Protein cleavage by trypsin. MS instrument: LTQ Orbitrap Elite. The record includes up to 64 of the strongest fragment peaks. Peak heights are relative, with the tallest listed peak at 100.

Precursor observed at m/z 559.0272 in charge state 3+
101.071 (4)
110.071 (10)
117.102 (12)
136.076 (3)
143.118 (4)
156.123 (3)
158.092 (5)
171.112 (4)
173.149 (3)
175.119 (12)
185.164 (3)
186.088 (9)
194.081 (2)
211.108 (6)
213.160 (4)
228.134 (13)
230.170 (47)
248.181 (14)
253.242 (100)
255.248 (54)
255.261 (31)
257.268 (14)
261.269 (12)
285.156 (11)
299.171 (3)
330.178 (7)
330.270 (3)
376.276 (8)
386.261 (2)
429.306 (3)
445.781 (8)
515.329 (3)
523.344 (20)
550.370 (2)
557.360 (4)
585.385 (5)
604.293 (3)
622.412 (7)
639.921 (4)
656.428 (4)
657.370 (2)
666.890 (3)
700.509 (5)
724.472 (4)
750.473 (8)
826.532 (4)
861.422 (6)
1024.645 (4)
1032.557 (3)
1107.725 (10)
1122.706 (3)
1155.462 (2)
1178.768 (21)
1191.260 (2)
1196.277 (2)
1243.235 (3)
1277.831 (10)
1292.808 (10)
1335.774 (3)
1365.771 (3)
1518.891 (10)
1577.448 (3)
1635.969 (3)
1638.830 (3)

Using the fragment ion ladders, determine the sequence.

Precursor: m/z 559.0272; charge: 3+; neutral mass: 1674.060 Da.

The y ions, taken from the C-terminus, build up from water plus a proton (19.018):
y1 376.276: +357.258 = K(+229.16)
y2 523.344: +147.068 = F
y3 622.412: +99.068 = V
y4 750.473: +128.061 = Q
y5 1107.725: +357.252 = K(+229.16)
y6 1178.768: +71.043 = A
y7 1277.831: +99.063 = V
Gap between the last y ion and the whole peptide (MH+): 397.24 = unidentified residues

Start at 1.007 (a proton) and follow the b series from the N-terminus:
b2 228.134: +227.127 = perhaps A + R, or L/I + N, or Q + V (order unknown)
b3 285.156: +57.022 = G

Across the two ladders, b 285.156 to the complement of y 1277.831: 113.09 = L/I

Partial sequence: <227.127>GLVAK(tmt)QVFK(tmt). Read L as L or I.

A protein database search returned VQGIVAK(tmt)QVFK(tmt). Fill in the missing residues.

VQ accounts for the 227.127 gap (calc. 227.127).
Calculated mass 1674.060 Da; observed 1674.060 Da.

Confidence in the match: 0.99
Ion assignments: 230.170 -> tag ion, 1178.768 -> y6, 523.344 -> y2, 228.134 -> b2, 285.156 -> b3, 1277.831 -> y7, 1107.725 -> y5, 376.276 -> y1, 750.473 -> y4, 622.412 -> y3, 211.108 -> b2-NH3, 724.472 -> y9++, 101.071 -> Q immonium